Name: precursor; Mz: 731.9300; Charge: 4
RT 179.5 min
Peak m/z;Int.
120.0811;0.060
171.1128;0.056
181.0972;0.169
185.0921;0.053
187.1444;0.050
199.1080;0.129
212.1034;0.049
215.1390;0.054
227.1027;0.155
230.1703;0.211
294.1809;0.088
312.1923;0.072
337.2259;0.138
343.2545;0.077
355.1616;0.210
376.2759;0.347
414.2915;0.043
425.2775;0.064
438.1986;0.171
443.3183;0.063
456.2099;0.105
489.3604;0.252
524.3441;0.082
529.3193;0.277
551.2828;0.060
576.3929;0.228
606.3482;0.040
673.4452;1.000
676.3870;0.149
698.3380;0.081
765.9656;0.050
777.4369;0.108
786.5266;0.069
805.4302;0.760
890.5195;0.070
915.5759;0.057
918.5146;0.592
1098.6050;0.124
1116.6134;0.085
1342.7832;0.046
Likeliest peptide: [+229.1629]-IADFELPTIIVPEQTIEIPSIK[+229.1629]
Probability: 99%
Competing matches: n/a
Chemical formula: C131[13C]8H228N26[15N]2O39
Precursor error: -0.6 ppm
Matched intensity: 93%
Cleavages seen: 14 of 21
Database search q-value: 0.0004
Neutral mass: 2923.691 Da
Identified fragments: y(1)+ (376.2759) | y(2)+ (489.3604) | y(3)+ (576.3929) | y(4)+ (673.4452) | y(4)++ (337.2259) | y(5)+ (786.5266) | y(6)+ (915.5759) | b(1)+ (343.2545) | b(2)+ (414.2915) | b(3)+ (529.3193) | b(4)+ (676.3870) | b(5)+ (805.4302) | b(6)+ (918.5146) | b(8)+ (1116.6134) | b(10)+ (1342.7832) | b(8)-H2O+ (1098.6050) | a(5)+ (777.4369) | a(6)+ (890.5195) | internal PT-CO (171.1128) | internal PT-H2O (181.0972) | internal PS (185.0921) | internal TI-CO (187.1444) | internal PT (199.1080) | internal TI (215.1390) | internal PE (227.1027) | internal LPT-H2O (294.1809) | internal LPT (312.1923) | internal PEQ (355.1616) | internal LPTI (425.2775) | internal PEQT (456.2099) | internal PTIIV (524.3441) | internal PEQTIE (698.3380) | F immonium (120.0811) | cleaved tag (230.1703)

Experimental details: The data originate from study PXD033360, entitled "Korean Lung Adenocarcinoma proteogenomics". Source species: Homo sapiens. Conditions of this sample: material: lung tissue; clinical group: never-smoker lung adenocarcinoma without EGFR or ALK alteration; extract: tryptic peptides, high-pH reversed-phase fraction, global proteome; fraction: 6. Protein digestion was performed with trypsin. Fragment spectra were generated by HCD and measured on Q Exactive.